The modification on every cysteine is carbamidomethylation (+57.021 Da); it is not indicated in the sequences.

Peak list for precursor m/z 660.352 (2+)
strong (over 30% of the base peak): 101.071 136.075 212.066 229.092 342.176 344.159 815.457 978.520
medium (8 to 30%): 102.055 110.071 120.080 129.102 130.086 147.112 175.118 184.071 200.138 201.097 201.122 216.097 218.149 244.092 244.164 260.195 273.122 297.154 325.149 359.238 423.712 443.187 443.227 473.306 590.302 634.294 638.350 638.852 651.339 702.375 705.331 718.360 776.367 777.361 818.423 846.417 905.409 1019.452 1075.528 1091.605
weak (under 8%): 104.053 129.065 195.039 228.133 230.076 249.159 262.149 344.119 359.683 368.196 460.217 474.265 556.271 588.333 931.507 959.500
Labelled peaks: 129.102 y1-H2O | 130.086 y1-NH3 | 136.075 imm. Y | 147.112 y1 | 201.097 a2 | 212.066 b2-NH3 | 229.092 b2 | 260.195 y2 | 325.149 b3-NH3 | 342.176 b3 | 344.119 internal NDN | 443.187 internal NDNV | 473.306 y4 | 588.333 y5 | 651.339 p-H2O++ | 702.375 y6 | 815.457 y7 | 978.520 y8 | 1091.605 y9
Match: NNIYINDNVLK [high]
Mods: none; Molecular formula: C58H94N16O19; Cleavages seen: 8 of 10; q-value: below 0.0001; Protein: GDP-L-fucose synthase (GFUS, A0A671VU79); Position in protein: 106-116; Taxon: Sparus aurata; Observed mass: 1318.689 Da; Stretches of unproven order: N8-V9
Likely also present: QRFTGQQINEAACDLAR, 3+, precursor 659.99. Ions: 175.118 y1 | 359.238 y3 | 474.265 y4 | 590.302 b5 | 634.294 y5 | 705.331 y6 | 718.360 b6 | 776.367 y7 | 846.417 b7 | 905.409 y8 | 959.500 b8 | 1019.452 y9

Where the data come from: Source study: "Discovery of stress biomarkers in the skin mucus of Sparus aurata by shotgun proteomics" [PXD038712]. The sample is from Sparus aurata. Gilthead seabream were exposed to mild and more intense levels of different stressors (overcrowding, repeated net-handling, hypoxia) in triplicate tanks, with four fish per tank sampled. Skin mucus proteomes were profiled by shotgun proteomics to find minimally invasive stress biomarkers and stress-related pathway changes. Sample conditions: material: skin mucus; treatment: hypoxia. Proteins were subjected to digestion with trypsin. Tandem mass spectra were obtained on Q Exactive.